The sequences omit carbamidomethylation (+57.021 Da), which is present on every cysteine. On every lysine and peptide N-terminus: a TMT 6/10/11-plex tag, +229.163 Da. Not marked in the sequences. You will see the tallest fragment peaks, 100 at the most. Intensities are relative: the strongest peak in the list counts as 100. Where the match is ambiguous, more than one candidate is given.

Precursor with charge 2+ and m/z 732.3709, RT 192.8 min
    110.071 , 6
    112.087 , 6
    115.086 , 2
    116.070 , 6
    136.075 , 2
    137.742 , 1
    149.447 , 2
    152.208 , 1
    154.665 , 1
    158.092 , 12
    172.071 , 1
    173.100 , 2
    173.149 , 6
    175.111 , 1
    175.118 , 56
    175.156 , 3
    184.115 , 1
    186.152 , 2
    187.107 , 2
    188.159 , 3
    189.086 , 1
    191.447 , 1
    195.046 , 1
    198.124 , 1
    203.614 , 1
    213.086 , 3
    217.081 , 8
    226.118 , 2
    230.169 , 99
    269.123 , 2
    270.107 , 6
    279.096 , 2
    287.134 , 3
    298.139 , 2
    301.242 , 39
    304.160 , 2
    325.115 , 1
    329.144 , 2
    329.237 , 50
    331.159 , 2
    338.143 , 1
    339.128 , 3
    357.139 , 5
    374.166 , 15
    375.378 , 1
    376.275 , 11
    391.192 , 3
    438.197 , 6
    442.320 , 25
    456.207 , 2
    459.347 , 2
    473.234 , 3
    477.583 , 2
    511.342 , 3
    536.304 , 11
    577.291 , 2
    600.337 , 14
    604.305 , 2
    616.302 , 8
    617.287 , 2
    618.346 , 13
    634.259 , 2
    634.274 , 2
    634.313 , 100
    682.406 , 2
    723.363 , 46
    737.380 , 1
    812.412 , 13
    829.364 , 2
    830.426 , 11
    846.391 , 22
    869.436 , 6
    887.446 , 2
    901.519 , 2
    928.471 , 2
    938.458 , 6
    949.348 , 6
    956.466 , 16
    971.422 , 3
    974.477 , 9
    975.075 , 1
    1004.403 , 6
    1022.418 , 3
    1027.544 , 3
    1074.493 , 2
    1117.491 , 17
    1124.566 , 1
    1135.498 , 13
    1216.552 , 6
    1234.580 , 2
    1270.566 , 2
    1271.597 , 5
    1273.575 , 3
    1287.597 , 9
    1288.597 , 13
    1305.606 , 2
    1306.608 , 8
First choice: VLCP(ox)DGSVSER (possible)
Precursor neutral mass: 1462.727 Da
Assignments:
112.087,immonium R-NH3
158.092,y1-NH3+
175.118,y1+
187.107,SV internal
189.086,SE-CO internal
217.081,SE internal
230.169,cleaved tag
287.134,y2-NH3+
301.242,a1+
304.160,y2+
329.237,b1+
331.159,GSVS internal
374.166,y3-NH3+
391.192,y3+
442.320,b2+
473.234,y4-NH3+
577.291,y5+
616.302,y6-H2O+
617.287,y6-NH3+
634.313,y6+
723.363,prec-H2O++
812.412,b5-H2O+
830.426,b5+
869.436,b6-H2O+
887.446,b6+
956.466,b7-H2O+
974.477,b7+
1004.403,y9-H2O+
1022.418,y9+
1117.491,y10-H2O+
1135.498,y10+
1271.597,b10-H2O+

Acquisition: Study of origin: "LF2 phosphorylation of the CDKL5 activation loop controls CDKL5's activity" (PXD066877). The sample is from Chlamydomonas reinhardtii. Conditions of this sample: method: TMT 6-plex, Q Exactive Plus. The digest was prepared with trypsin. The spectra were recorded with HCD fragmentation.